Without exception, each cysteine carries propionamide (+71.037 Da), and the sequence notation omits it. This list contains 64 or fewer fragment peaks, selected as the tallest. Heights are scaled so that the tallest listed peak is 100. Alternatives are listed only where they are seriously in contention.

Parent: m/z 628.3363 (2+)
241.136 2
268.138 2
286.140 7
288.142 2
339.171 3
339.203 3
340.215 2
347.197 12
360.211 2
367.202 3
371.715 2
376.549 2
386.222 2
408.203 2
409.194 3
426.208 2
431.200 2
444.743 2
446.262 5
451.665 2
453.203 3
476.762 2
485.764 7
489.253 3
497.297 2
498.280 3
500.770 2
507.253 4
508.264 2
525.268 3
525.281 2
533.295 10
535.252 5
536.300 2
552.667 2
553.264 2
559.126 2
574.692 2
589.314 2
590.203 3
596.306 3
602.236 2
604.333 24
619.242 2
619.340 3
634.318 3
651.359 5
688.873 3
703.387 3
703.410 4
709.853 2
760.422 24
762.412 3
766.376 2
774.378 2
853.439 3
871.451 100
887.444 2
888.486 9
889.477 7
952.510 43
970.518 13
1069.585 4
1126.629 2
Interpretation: unknown
Observed mass: 1254.658 Da

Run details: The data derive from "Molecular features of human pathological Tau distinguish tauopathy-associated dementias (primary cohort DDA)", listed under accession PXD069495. Species sampled: Homo sapiens. Conditions of this sample: material: cerebral cortex; clinical group: chronic traumatic encephalopathy; extract: sarkosyl-insoluble fraction. The peptides come from proteins digested with trypsin. Note that the instrument was timsTOF Pro.